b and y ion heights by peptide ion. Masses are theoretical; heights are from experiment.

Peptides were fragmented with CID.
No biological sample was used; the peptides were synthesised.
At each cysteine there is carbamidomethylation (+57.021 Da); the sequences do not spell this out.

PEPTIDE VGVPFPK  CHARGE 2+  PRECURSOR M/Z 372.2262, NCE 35
-----
[147.113, 0.3] (y1)
[157.097, 8.1] (b2)
[244.166, 3.4] (y2)
[256.166, 33.0] (b3)
[294.181, 9.1] (y5 2+)
[322.692, 0.1] (y6 2+)
[353.218, 0.3] (b4)
[391.234, 0.8] (y3)
[488.287, 100.0] (y4)
[500.287, 1.7] (b5)
[587.355, 12.4] (y5)
[597.340, 0.8] (b6)
[644.377, 20.1] (y6)
-----

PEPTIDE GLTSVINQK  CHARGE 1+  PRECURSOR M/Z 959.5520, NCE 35
-----
[272.160, 3.0] (b3)
[275.171, 2.2] (y2)
[359.193, 7.7] (b4)
[389.214, 82.0] (y3)
[458.261, 27.5] (b5)
[502.298, 100.0] (y4)
[571.345, 14.7] (b6)
[601.367, 18.9] (y5)
[685.388, 10.7] (b7)
[688.399, 58.4] (y6)
[789.446, 55.3] (y7)
[813.446, 57.0] (b8)
[902.531, 3.5] (y8)
-----

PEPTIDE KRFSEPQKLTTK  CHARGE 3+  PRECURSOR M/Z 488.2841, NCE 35
-----
[147.113, 2.4] (y1)
[175.108, 0.1] (y3 2+)
[216.640, 0.1] (b3 2+)
[248.160, 2.7] (y2)
[260.156, 0.3] (b4 2+)
[285.203, 1.9] (b2)
[295.697, 1.6] (y5 2+)
[324.677, 5.4] (b5 2+)
[349.208, 4.0] (y3)
[359.727, 1.3] (y6 2+)
[373.203, 6.4] (b6 2+)
[408.253, 100.0] (y7 2+)
[432.272, 0.5] (b3)
[437.233, 8.7] (b7 2+)
[462.292, 16.5] (y4)
[472.774, 1.4] (y8 2+)
[501.280, 6.1] (b8 2+)
[516.290, 0.2] (y9 2+)
[519.304, 2.0] (b4)
[557.822, 6.4] (b9 2+)
[589.824, 2.0] (y10 2+)
[590.387, 18.2] (y5)
[608.346, 6.5] (b10 2+)
[648.346, 53.7] (b5)
[658.870, 33.4] (b11 2+)
[667.875, 13.5] (y11 2+)
[718.446, 3.0] (y6)
[745.399, 0.6] (b6)
[815.499, 6.8] (y7)
[873.458, 3.5] (b7)
[944.541, 0.1] (y8)
[1001.553, 0.4] (b8)
[1114.637, 0.1] (b9)
-----

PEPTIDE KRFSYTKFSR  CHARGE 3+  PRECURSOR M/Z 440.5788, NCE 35
-----
[143.105, 0.8] (b2 2+)
[175.119, 19.0] (y1)
[205.113, 2.2] (y3 2+)
[262.151, 28.0] (y2)
[269.161, 7.3] (y4 2+)
[285.203, 3.9] (b2)
[319.685, 12.4] (y5 2+)
[392.211, 16.8] (b6 2+)
[401.216, 7.6] (y6 2+)
[409.219, 100.0] (y3)
[432.272, 64.5] (b3)
[444.732, 2.1] (y7 2+)
[456.259, 26.3] (b7 2+)
[518.267, 6.8] (y8 2+)
[519.304, 3.5] (b4)
[529.793, 7.4] (b8 2+)
[537.314, 30.9] (y4)
[573.309, 12.2] (b9 2+)
[596.317, 12.7] (y9 2+)
[638.362, 13.0] (y5)
[682.367, 7.8] (b5)
[783.415, 8.3] (b6)
[801.425, 1.2] (y6)
[888.457, 0.2] (y7)
[911.510, 0.7] (b7)
[1035.526, 0.1] (y8)
-----

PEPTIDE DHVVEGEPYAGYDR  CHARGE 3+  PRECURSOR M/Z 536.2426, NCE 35
-----
[175.119, 0.4] (y1)
[176.584, 0.1] (b3 2+)
[226.119, 0.1] (b4 2+)
[227.108, 0.2] (y3 2+)
[253.093, 0.5] (b2)
[255.619, 0.1] (y4 2+)
[290.146, 1.1] (y2)
[291.138, 3.0] (y5 2+)
[352.162, 0.7] (b3)
[372.669, 0.1] (y6 2+)
[383.672, 6.2] (b7 2+)
[421.196, 100.0] (y7 2+)
[432.198, 7.7] (b8 2+)
[451.230, 2.8] (b4)
[453.209, 5.7] (y3)
[485.717, 0.5] (y8 2+)
[510.231, 39.1] (y4)
[513.730, 19.2] (b9 2+)
[514.228, 19.2] (y9 2+)
[549.249, 35.9] (b10 2+)
[577.759, 7.4] (b11 2+)
[578.749, 1.3] (y10 2+)
[580.273, 3.3] (b5)
[581.268, 19.1] (y5)
[628.283, 0.2] (y11 2+)
[637.294, 1.6] (b6)
[659.291, 1.8] (b12 2+)
[677.817, 0.2] (y12 2+)
[716.804, 0.6] (b13 2+)
[744.331, 3.9] (y6)
[746.347, 0.5] (y13 2+)
[766.337, 45.4] (b7)
[841.384, 8.6] (y7)
[863.389, 1.2] (b8)
[970.427, 0.1] (y8)
[1026.453, 2.8] (b9)
[1027.448, 1.6] (y9)
[1154.511, 0.1] (b11)
[1156.491, 0.1] (y10)
-----

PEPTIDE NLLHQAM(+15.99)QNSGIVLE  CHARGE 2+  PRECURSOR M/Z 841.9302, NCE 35
-----
[261.145, 3.3] (y2)
[341.218, 0.8] (b3)
[360.213, 8.1] (y3)
[473.297, 1.1] (y4)
[476.737, 0.3] (b8 2+)
[478.277, 1.7] (b4)
[530.318, 1.4] (y5)
[533.759, 1.5] (b9 2+)
[577.275, 2.2] (b10 2+)
[605.785, 9.5] (b11 2+)
[606.336, 9.5] (b5)
[617.350, 2.7] (y6)
[662.327, 37.6] (b12 2+)
[671.825, 2.4] (y12 2+)
[677.373, 4.6] (b6)
[711.862, 100.0] (b13 2+)
[728.367, 3.8] (y13 2+)
[731.393, 3.3] (y7)
[768.404, 80.7] (b14 2+)
[824.408, 29.5] (b7)
[859.452, 2.5] (y8)
[952.467, 6.3] (b8)
[1006.487, 2.0] (y9)
[1066.510, 6.7] (b9)
[1077.525, 0.7] (y10)
[1153.542, 4.3] (b10)
[1205.583, 0.8] (y11)
[1210.563, 3.5] (b11)
[1323.647, 28.0] (b12)
[1342.642, 1.6] (y12)
[1422.716, 7.5] (b13)
[1455.726, 0.3] (y13)
-----

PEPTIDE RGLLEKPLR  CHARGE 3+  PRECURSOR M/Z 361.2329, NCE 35
-----
[164.111, 0.1] (b3 2+)
[175.119, 10.8] (y1)
[193.132, 16.0] (y3 2+)
[214.130, 0.5] (b2)
[220.653, 0.3] (b4 2+)
[257.179, 6.3] (y4 2+)
[285.174, 0.5] (b5 2+)
[288.203, 7.2] (y2)
[327.214, 10.3] (b3)
[349.221, 3.0] (b6 2+)
[378.242, 0.8] (y6 2+)
[385.256, 100.0] (y3)
[397.748, 2.0] (b7 2+)
[434.784, 1.1] (y7 2+)
[440.298, 29.7] (b4)
[454.290, 2.6] (b8 2+)
[463.295, 2.8] (y8 2+)
[513.351, 8.9] (y4)
[569.341, 53.1] (b5)
[642.393, 2.9] (y5)
[697.436, 6.4] (b6)
[755.477, 0.3] (y6)
[868.561, 0.1] (y7)
[907.572, 0.1] (b8)
[925.583, 0.1] (y8)
-----

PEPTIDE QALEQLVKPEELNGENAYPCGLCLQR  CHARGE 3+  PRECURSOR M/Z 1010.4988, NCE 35
-----
[303.178, 0.8] (y2)
[313.187, 0.8] (b3)
[345.192, 0.4] (y5 2+)
[416.262, 2.4] (y3)
[442.230, 2.4] (b4)
[453.718, 0.8] (y7 2+)
[502.244, 12.5] (y8 2+)
[504.298, 0.6] (b9 2+)
[570.288, 2.1] (b5)
[576.292, 11.0] (y4)
[583.776, 9.5] (y9 2+)
[619.294, 1.3] (y10 2+)
[633.340, 1.4] (b11 2+)
[676.316, 2.4] (y11 2+)
[683.372, 4.3] (b6)
[689.376, 3.7] (y5)
[746.398, 12.5] (y6)
[769.348, 4.6] (y13 2+)
[775.415, 2.8] (b14 2+)
[782.441, 14.9] (b7)
[826.369, 4.0] (y14 2+)
[896.957, 12.0] (b16 2+)
[906.428, 9.9] (y7)
[910.536, 9.1] (b8)
[932.476, 34.4] (b17 2+)
[947.433, 7.0] (y16 2+)
[1003.481, 100.0] (y8)
[1014.008, 0.4] (b18 2+)
[1060.480, 21.1] (y18 2+)
[1062.534, 1.2] (b19 2+)
[1124.528, 21.8] (y19 2+)
[1136.631, 2.4] (b10)
[1142.549, 2.7] (b20 2+)
[1166.545, 27.8] (y9)
[1174.062, 8.0] (y20 2+)
[1227.602, 6.0] (b22 2+)
[1230.604, 4.9] (y21 2+)
[1237.582, 8.1] (y10)
[1265.674, 2.5] (b11)
[1294.633, 4.9] (y22 2+)
[1307.617, 2.1] (b23 2+)
[1351.625, 8.0] (y11)
[1359.155, 3.1] (y23 2+)
[1364.159, 1.6] (b24 2+)
[1378.758, 3.5] (b12)
[1415.697, 4.1] (y24 2+)
[1428.189, 2.7] (b25 2+)
[1451.215, 1.2] (y25 2+)
[1480.667, 1.6] (y12)
[1492.801, 2.3] (b13)
[1537.689, 2.3] (y13)
[1549.822, 1.3] (b14)
[1651.732, 1.3] (y14)
[1678.865, 1.6] (b15)
[1764.816, 0.5] (y15)
[1792.908, 0.6] (b16)
[1863.945, 1.7] (b17)
[1893.858, 0.3] (y16)
-----

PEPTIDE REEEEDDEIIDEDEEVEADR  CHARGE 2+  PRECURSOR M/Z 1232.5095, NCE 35
-----
[361.183, 3.7] (y3)
[415.194, 4.8] (b3)
[490.226, 1.9] (y4)
[544.236, 7.6] (b4)
[589.294, 13.8] (y5)
[629.775, 0.1] (b10 2+)
[660.284, 0.3] (y11 2+)
[673.279, 11.1] (b5)
[687.289, 0.3] (b11 2+)
[718.337, 8.2] (y6)
[781.347, 0.1] (y13 2+)
[788.306, 70.3] (b6)
[809.324, 0.4] (b13 2+)
[847.379, 71.0] (y7)
[873.845, 0.1] (b14 2+)
[896.374, 0.1] (y15 2+)
[903.333, 100.0] (b7)
[938.366, 0.3] (b15 2+)
[960.895, 0.9] (y16 2+)
[962.406, 19.3] (y8)
[1025.416, 0.4] (y17 2+)
[1032.375, 18.9] (b8)
[1052.422, 0.2] (b17 2+)
[1091.449, 92.9] (y9)
[1145.454, 12.2] (b19 2+)
[1145.459, 12.2] (b9)
[1154.459, 0.1] (y19 2+)
[1206.476, 13.5] (y10)
[1258.543, 9.8] (b10)
[1319.560, 8.0] (y11)
[1373.570, 90.9] (b11)
[1432.644, 15.0] (y12)
[1502.613, 10.8] (b12)
[1561.686, 60.5] (y13)
[1617.640, 47.3] (b13)
[1676.713, 46.7] (y14)
[1746.682, 6.3] (b14)
[1791.740, 6.9] (y15)
[1875.725, 5.8] (b15)
[1920.783, 3.7] (y16)
[1974.793, 2.0] (b16)
-----

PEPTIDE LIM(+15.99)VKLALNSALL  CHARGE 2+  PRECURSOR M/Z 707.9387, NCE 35
-----
[227.175, 1.2] (b2)
[245.186, 6.6] (y2)
[316.223, 0.9] (y3)
[374.211, 4.9] (b3)
[393.251, 0.1] (b7 2+)
[403.255, 3.2] (y4)
[449.793, 0.3] (b8 2+)
[473.279, 5.7] (b4)
[506.815, 1.8] (b9 2+)
[517.298, 12.7] (y5)
[550.331, 6.1] (b10 2+)
[585.849, 73.5] (b11 2+)
[594.855, 2.4] (y11 2+)
[601.374, 5.8] (b5)
[630.382, 17.1] (y6)
[642.391, 100.0] (b12 2+)
[651.397, 1.1] (y12 2+)
[701.419, 0.1] (y7)
[714.458, 4.1] (b6)
[785.495, 25.6] (b7)
[814.503, 3.4] (y8)
[898.579, 32.7] (b8)
[942.598, 3.9] (y9)
[1012.622, 8.3] (b9)
[1041.667, 3.2] (y10)
[1099.654, 2.9] (b10)
[1170.692, 29.2] (b11)
[1188.702, 3.0] (y11)
[1283.776, 1.9] (b12)
[1301.786, 0.1] (y12)
-----

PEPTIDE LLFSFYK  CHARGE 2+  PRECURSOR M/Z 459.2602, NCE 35
-----
[147.113, 0.3] (y1)
[227.175, 25.4] (b2)
[310.176, 0.6] (y2)
[346.176, 1.2] (y5 2+)
[374.244, 2.4] (b3)
[402.718, 0.5] (y6 2+)
[544.277, 7.8] (y4)
[608.344, 0.3] (b5)
[691.345, 100.0] (y5)
[771.408, 0.7] (b6)
[804.429, 4.0] (y6)
-----

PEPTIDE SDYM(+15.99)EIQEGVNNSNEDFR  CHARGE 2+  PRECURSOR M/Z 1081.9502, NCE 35
-----
[322.187, 7.0] (y2)
[366.130, 1.3] (b3)
[437.214, 7.9] (y3)
[513.165, 5.6] (b4)
[566.257, 5.3] (y4)
[576.257, 0.1] (y10 2+)
[642.208, 15.3] (b5)
[680.300, 11.3] (y5)
[755.292, 31.7] (b6)
[761.350, 0.5] (y13 2+)
[767.332, 23.5] (y6)
[825.871, 0.3] (y14 2+)
[881.375, 25.5] (y7)
[883.350, 16.6] (b7)
[899.389, 7.0] (y15 2+)
[980.921, 15.4] (y16 2+)
[995.418, 100.0] (y8)
[1012.393, 35.2] (b8)
[1038.434, 3.0] (y17 2+)
[1069.414, 6.3] (b9)
[1094.486, 11.7] (y9)
[1151.508, 75.5] (y10)
[1168.483, 43.3] (b10)
[1280.550, 42.5] (y11)
[1282.526, 13.7] (b11)
[1396.568, 10.2] (b12)
[1408.609, 57.5] (y12)
[1483.601, 5.3] (b13)
[1521.693, 14.8] (y13)
[1597.643, 3.4] (b14)
[1650.735, 7.0] (y14)
[1726.686, 5.4] (b15)
[1797.771, 0.3] (y15)
[1841.713, 6.5] (b16)
-----

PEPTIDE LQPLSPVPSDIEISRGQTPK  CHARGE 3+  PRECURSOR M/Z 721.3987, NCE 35
-----
[237.140, 0.5] (y4 2+)
[242.150, 58.4] (b2)
[244.166, 7.2] (y2)
[339.203, 1.4] (b3)
[345.213, 1.1] (y3)
[387.217, 1.1] (y7 2+)
[452.287, 12.5] (b4)
[473.272, 13.4] (y4)
[508.280, 0.9] (y9 2+)
[539.319, 15.6] (b5)
[564.822, 37.0] (y10 2+)
[622.336, 3.9] (y11 2+)
[636.372, 7.1] (b6)
[686.394, 8.4] (y6)
[714.378, 6.6] (y13 2+)
[735.440, 2.8] (b7)
[773.426, 2.5] (y7)
[812.439, 100.0] (y15 2+)
[832.493, 25.4] (b8)
[845.462, 2.5] (b16 2+)
[855.955, 82.5] (y16 2+)
[886.510, 3.3] (y8)
[909.491, 5.3] (b17 2+)
[912.497, 17.1] (y17 2+)
[919.525, 3.7] (b9)
[960.015, 11.4] (b18 2+)
[1008.542, 6.2] (b19 2+)
[1015.553, 2.4] (y9)
[1034.552, 28.5] (b10)
[1128.637, 4.8] (y10)
[1147.636, 1.8] (b11)
[1243.664, 1.4] (y11)
[1330.696, 0.6] (y12)
[1389.762, 0.3] (b13)
-----

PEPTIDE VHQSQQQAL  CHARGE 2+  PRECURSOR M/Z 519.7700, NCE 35
-----
[203.139, 7.8] (y2)
[237.135, 2.7] (b2)
[290.646, 0.1] (b5 2+)
[331.198, 4.2] (y3)
[354.675, 0.9] (b6 2+)
[365.193, 2.5] (b3)
[418.704, 12.3] (b7 2+)
[452.225, 2.1] (b4)
[454.223, 100.0] (b8 2+)
[459.256, 7.7] (y4)
[470.236, 0.1] (y8 2+)
[580.284, 11.0] (b5)
[587.315, 1.2] (y5)
[674.347, 1.7] (y6)
[708.342, 10.9] (b6)
[802.405, 2.4] (y7)
[836.401, 17.0] (b7)
[907.438, 3.9] (b8)
[939.464, 0.1] (y8)
-----